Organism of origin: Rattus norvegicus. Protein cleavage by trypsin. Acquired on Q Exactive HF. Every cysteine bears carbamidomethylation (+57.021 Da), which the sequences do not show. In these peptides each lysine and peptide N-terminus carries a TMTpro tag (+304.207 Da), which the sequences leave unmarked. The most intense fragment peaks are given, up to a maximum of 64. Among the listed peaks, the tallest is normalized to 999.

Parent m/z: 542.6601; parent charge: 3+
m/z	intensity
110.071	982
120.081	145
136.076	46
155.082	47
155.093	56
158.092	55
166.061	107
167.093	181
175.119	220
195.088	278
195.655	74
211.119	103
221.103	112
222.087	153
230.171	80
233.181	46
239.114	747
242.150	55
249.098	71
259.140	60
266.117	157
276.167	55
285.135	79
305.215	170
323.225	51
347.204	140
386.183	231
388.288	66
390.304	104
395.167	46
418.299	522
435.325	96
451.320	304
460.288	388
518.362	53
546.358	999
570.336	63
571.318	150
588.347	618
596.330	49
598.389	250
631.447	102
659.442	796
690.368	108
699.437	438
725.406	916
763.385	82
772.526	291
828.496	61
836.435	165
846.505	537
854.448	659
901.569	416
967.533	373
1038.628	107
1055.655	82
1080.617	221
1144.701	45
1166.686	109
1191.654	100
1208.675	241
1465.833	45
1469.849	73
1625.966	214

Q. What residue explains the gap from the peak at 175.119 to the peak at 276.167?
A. Observed 101.048, residue mass 101.048, matched to threonine (T).

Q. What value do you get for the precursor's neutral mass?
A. 1624.958 Da = 3 × (m/z − 1.00728).

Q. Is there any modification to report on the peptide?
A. Negative.

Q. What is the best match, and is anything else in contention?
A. IQLLEHQLATR (confidence 99%)

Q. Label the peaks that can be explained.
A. 110.07 is imm. H | 158.09 is y1-NH3 | 175.12 is y1 | 242.15 is internal QL | 259.14 is y2-NH3 | 276.17 is y2 | 305.22 is tag ion | 347.20 is y3 | 390.30 is a1 | 395.17 is internal EHQ | 418.30 is b1 | 460.29 is y4 | 518.36 is a2 | 546.36 is b2 | 570.34 is y5-H2O | 571.32 is y5-NH3 | 588.35 is y5 | 596.33 is y10-NH3 2+ | 631.45 is a3 | 659.44 is b3 | 725.41 is y6 | 772.53 is b4 | 836.44 is y7-H2O | 854.45 is y7 | 901.57 is b5 | 967.53 is y8 | 1038.63 is b6 | 1080.62 is y9 | 1166.69 is b7 | 1191.65 is y10-NH3 | 1208.68 is y10 | 1625.97 is precursor